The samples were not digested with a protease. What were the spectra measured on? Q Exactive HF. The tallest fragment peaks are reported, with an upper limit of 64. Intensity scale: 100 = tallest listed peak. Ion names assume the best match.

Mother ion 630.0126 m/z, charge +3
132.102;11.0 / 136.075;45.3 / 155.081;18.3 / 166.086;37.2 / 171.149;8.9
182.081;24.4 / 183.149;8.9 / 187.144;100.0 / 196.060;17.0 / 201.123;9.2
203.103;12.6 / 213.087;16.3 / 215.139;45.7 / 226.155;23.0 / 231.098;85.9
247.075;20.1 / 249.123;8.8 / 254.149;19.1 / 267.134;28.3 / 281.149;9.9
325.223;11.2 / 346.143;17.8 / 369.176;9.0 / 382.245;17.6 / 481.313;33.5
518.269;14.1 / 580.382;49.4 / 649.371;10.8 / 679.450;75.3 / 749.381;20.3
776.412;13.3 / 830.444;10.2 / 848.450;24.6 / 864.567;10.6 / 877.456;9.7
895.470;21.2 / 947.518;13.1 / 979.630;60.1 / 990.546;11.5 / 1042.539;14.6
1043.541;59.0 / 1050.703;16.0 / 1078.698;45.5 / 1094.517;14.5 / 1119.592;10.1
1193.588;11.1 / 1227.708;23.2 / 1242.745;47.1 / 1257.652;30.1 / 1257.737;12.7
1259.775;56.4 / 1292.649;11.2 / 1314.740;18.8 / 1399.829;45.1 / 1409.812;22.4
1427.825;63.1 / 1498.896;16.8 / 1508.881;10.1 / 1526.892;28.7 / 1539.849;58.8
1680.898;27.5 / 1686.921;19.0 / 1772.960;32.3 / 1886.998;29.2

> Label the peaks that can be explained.
y2 231.098; b2 155.081; b3 254.149; b4 382.245; b5 481.313; b6 580.382; b7 679.450; b9 864.567; b12 1227.708; b13 1314.740; b14 1427.825; b15 1526.892; b17 1772.960; y2-H2O 213.087; b14-H2O 1409.812; b15-H2O 1508.881; a3 226.155; a14 1399.829; a15 1498.896; internal PVK 325.223; internal VMD 346.143

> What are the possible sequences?
GPVKVVVGKTFDSIVMDP [0.99]

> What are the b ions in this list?
b2, b3, b4, b5, b6, b7, b9, b12, b13, b14, b15 and b17.

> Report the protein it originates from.
Protein disulfide-isomerase A4 (PDIA4, P13667, Homo sapiens), residues 525 to 542.

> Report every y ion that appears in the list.
y2.

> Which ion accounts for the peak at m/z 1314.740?
m/z 1314.740 = b13; the first 13 residues (GPVKVVVGKTFDS), charge 1+.